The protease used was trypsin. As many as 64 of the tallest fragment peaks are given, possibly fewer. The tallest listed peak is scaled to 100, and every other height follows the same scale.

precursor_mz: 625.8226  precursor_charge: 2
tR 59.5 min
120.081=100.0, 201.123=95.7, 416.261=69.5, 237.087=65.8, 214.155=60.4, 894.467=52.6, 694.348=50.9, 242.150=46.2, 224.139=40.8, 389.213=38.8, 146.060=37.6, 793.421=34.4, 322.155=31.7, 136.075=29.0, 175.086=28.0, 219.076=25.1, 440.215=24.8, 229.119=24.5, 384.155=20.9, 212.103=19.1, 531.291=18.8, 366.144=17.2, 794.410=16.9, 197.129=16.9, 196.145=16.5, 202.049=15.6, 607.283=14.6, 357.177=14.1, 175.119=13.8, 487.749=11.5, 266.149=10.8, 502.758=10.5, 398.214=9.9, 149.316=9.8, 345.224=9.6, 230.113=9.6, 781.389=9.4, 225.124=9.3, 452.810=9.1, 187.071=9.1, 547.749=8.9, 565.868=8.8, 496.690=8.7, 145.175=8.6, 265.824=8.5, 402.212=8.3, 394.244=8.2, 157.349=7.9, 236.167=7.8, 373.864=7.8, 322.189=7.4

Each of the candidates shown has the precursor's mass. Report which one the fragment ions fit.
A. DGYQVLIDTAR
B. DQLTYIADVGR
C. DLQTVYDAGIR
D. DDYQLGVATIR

Answer: C (DLQTVYDAGIR). b and y ion matches: 2 for A, 4 for B, 10 for C and 1 for D.

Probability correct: 99%
Fragment assignments: 136.075 -> immonium Y; 175.119 -> y1; 201.123 -> a2; 229.119 -> b2; 242.150 -> internal AGI; 266.149 -> y5^2; 345.224 -> y3; 357.177 -> b3; 416.261 -> y4; 440.215 -> b4-H2O; 502.758 -> y9-H2O^2; 531.291 -> y5; 694.348 -> y6; 793.421 -> y7; 894.467 -> y8